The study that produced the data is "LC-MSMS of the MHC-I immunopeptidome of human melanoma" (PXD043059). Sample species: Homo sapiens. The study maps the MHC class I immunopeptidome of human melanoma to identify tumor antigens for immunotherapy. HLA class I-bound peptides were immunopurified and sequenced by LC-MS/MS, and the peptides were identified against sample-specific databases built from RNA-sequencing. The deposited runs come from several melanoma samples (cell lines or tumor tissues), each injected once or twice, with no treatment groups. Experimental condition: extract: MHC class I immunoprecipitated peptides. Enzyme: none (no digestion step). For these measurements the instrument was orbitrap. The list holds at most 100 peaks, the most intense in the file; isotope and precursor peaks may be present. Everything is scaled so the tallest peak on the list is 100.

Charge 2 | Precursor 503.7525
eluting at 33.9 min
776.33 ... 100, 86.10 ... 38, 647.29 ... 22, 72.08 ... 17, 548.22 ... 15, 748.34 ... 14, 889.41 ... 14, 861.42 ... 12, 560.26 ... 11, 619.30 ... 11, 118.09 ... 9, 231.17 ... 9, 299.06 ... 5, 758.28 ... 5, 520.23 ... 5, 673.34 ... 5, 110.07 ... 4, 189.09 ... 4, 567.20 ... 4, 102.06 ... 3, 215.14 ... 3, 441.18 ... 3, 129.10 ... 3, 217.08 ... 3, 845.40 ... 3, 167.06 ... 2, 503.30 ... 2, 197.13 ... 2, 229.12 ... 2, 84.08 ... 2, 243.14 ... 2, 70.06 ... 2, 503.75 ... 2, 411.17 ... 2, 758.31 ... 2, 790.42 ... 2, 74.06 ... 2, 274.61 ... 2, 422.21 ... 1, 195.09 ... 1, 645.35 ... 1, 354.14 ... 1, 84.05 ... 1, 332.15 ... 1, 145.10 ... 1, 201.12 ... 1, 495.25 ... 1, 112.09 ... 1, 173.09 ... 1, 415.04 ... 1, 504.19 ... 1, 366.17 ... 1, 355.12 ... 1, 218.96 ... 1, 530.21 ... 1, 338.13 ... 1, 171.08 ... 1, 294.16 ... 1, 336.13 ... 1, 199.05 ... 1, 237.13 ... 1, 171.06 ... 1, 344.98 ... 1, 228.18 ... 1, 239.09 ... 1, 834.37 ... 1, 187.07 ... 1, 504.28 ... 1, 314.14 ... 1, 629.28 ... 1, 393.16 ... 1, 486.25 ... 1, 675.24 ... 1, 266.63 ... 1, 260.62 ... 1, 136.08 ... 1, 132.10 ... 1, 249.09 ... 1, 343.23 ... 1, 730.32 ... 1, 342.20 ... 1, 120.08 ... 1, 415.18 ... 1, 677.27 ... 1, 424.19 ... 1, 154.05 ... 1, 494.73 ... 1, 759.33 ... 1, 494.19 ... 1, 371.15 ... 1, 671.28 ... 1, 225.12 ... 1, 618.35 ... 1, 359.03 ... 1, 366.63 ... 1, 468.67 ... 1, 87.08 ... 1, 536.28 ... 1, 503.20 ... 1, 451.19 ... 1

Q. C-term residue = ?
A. Valine, written V.

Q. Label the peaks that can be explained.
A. 118.09: y1; 231.17: y2; 790.42: y7; 217.08: b2; 354.14: b3; 411.17: b4; 548.22: b5; 274.61: b5^2; 647.29: b6; 776.33: b7; 889.41: b8; 342.20: y3-H2O; 336.13: b3-H2O; 530.21: b5-H2O; 629.28: b6-H2O; 758.31: b7-H2O; 189.09: a2; 520.23: a5; 619.30: a6; 748.34: a7; 861.42: a8; 503.75: parent^2; 195.09: internal-HG; 201.12: internal-VE-CO; 215.14: internal-EI-CO; 225.12: internal-EI-H2O; 229.12: internal-VE; 237.13: internal-HV; 243.14: internal-EI; 294.16: internal-GHV; 332.15: internal-HGH; 72.08: imm(V); 84.05: imm(E-H2O); 86.10: imm(L/I); 102.06: imm(E); 110.07: imm(H)

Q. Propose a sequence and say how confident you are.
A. SEHGHVEIV [99%]

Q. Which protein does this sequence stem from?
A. KN motif and ankyrin repeat domain-containing protein 1 (KANK1, Q14678), residues 1275 to 1283.

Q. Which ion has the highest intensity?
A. That peak, m/z 776.33, is b7: the first 7 residues (SEHGHVE), charge 1+.